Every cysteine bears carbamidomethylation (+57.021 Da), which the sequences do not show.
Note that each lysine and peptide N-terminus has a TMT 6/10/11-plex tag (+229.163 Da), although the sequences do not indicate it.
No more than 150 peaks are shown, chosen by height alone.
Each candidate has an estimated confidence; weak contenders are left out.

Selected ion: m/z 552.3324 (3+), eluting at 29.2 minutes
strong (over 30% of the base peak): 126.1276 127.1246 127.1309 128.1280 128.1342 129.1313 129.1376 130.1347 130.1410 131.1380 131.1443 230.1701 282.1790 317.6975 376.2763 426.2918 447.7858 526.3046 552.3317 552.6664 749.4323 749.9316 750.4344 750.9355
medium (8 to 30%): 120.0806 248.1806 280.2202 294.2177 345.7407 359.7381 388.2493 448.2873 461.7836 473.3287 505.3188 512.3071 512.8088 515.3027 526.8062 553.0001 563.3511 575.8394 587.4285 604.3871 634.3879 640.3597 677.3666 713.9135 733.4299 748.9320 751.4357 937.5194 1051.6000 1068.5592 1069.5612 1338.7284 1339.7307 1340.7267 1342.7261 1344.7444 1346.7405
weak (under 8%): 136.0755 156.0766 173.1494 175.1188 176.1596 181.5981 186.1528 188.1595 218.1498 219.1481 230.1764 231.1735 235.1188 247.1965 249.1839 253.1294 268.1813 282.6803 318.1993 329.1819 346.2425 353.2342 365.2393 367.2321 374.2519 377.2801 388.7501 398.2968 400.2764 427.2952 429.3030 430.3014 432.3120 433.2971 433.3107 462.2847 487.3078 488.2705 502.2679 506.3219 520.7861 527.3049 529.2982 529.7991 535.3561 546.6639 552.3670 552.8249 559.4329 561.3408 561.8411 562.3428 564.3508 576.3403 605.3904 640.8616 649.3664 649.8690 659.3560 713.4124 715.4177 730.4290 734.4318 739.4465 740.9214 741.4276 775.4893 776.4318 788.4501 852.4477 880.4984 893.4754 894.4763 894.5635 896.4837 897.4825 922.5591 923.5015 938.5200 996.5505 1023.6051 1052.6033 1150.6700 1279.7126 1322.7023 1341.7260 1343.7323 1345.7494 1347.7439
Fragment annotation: 120.0806 Imm-F, 126.1276 tag reporter, 127.1246 tag reporter, 127.1309 tag reporter, 128.1280 tag reporter, 128.1342 tag reporter, 129.1313 tag reporter, 129.1376 tag reporter, 130.1347 tag reporter, 130.1410 tag reporter, 131.1380 tag reporter, 131.1443 tag reporter, 230.1701 tag ion, 231.1735 tag ion iso1, 294.2177 b1++, 359.7381 b2++, 376.2763 y1, 377.2801 y1 iso1, 388.2493 b3++, 388.7501 b3++ iso1, 461.7836 b4++, 462.2847 b4++ iso1, 487.3078 y2-H2O, 505.3188 y2, 506.3219 y2 iso1, 526.3046 b5++, 526.8062 b5++ iso1, 527.3049 b5++ iso2, 552.3317 precursor+++, 552.6664 precursor+++ iso1, 553.0001 precursor+++ iso2, 559.4329 a1, 575.8394 b6++, 576.3403 b6++ iso1, 587.4285 b1, 604.3871 y3, 605.3904 y3 iso1, 640.3597 b7++, 640.8616 b7++ iso1, 715.4177 y4-H2O, 733.4299 y4, 734.4318 y4 iso1, 775.4893 b3, 880.4984 y5, 894.5635 a4, 922.5591 b4, 937.5194 y6, 938.5200 y6 iso1, 1023.6051 a5, 1051.6000 b5, 1052.6033 b5 iso1, 1068.5592 y7, 1069.5612 y7 iso1, 1150.6700 b6, 1279.7126 b7
Proposed peptide: KMGFEVEK
Confidence in the match: 0.99
Competing matches: n/a
Theoretical neutral mass: 1653.9732 Da; Protein match: Ataxin-10 (Atxn10, Q9ER24); Position in protein: 452-459; Taxon: Rattus norvegicus; Neutral mass: 1653.975 Da; Residues whose order the peaks leave open: none

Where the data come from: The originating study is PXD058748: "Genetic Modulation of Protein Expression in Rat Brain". The analysed material came from Rattus norvegicus. Recorded for this sample: material: whole brain. Digest: trypsin. How were the spectra acquired? On Orbitrap Fusion, using HCD.